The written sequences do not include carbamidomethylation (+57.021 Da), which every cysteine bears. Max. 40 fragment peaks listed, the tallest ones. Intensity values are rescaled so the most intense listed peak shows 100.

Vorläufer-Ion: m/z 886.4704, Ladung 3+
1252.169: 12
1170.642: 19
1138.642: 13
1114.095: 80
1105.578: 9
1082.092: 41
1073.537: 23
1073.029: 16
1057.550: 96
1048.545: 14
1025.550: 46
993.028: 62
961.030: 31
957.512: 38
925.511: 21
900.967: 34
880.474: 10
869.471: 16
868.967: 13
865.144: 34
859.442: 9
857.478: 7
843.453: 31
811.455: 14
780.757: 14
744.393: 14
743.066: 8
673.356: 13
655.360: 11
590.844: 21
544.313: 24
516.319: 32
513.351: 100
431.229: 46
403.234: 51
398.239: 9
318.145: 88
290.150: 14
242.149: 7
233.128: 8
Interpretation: GPYLLEALDTM(ox)KEPTRPTDKPLR
Assignment confidence: very high, 99%
Modifications: oxidation on M11
Calculated mass: 2656.3894 Da
Matched intensity: 95%
Cleavages seen: 11 of 22
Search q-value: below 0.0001
Precursor neutral mass: 2656.389 Da
Assignments:
1252.169: 12 "y21(2+)"
1170.642: 19 "y20(2+)"
1138.642: 13 "n/a"
1114.095: 80 "y19(2+)"
1105.578: 9 "y19-17(2+)"
1082.092: 41 "y19-64(2+)"
1073.537: 23 "b19(2+) isotope"
1073.029: 16 "b19(2+)"
1057.550: 96 "y18(2+)"
1048.545: 14 "y18-18(2+)"
1025.550: 46 "y18-64(2+)"
993.028: 62 "y17(2+)"
961.030: 31 "y17-64(2+)"
957.512: 38 "y16(2+)"
925.511: 21 "y16-64(2+)"
900.967: 34 "y15(2+)"
880.474: 10 "precursor-18(3+)"
869.471: 16 "y15-64(2+) isotope"
868.967: 13 "y15-64(2+)"
865.144: 34 "precursor-64(3+)"
859.442: 9 "n/a"
857.478: 7 "b8"
843.453: 31 "y14(2+)"
811.455: 14 "y14-64(2+)"
780.757: 14 "y20(3+)"
744.393: 14 "b7"
743.066: 8 "n/a"
673.356: 13 "b6"
655.360: 11 "y11(2+)"
590.844: 21 "y10(2+)"
544.313: 24 "b5"
516.319: 32 "a5"
513.351: 100 "y4"
431.229: 46 "b4"
403.234: 51 "a4"
398.239: 9 "n/a"
318.145: 88 "b3"
290.150: 14 "a3"
242.149: 7 "n/a"
233.128: 8 "n/a"

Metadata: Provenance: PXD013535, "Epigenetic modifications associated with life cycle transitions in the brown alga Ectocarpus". The sample is from Ectocarpus siliculosus. Recorded for this sample: strain: Ec32; material: histones from isolated nuclei; extract: acid-extracted histones, SDS-PAGE gel band, protease digest. Peptides were produced with trypsin as the protease. The peptide ions were fragmented by HCD; the mass spectrometer was Q Exactive HF-X.